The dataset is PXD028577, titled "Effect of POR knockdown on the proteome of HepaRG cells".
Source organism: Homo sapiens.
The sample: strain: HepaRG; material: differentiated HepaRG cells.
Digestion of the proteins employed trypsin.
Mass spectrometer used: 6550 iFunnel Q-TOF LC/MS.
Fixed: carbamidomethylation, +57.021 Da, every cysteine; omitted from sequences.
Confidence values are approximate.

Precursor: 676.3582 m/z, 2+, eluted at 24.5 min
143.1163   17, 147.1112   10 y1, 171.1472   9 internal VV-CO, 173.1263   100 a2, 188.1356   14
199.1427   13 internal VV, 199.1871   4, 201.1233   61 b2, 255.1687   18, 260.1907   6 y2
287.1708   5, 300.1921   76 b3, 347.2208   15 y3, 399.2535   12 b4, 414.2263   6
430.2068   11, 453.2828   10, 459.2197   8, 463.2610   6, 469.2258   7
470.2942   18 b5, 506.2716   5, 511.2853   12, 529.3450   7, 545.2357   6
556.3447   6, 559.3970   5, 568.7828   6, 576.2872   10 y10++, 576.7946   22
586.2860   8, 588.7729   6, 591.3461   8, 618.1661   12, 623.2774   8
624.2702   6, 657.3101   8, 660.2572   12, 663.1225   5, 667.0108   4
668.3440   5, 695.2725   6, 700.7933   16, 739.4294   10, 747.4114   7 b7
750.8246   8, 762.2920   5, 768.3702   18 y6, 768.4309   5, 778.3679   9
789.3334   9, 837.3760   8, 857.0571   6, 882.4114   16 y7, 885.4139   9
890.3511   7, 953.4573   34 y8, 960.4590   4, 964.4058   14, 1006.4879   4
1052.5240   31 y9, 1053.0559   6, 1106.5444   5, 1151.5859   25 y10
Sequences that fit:
  SIVVANYEESIK, 99%
Molecular formula: C60H98N14O21
Monoisotopic mass: 1350.7031 Da
Mass error: -0.9 ppm
Share of listed intensity explained: 54%
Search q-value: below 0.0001
Source protein: 4-hydroxyphenylpyruvate dioxygenase (HPD, P32754)
Residues: 226-237
Residues the ladder does not order: S1-I2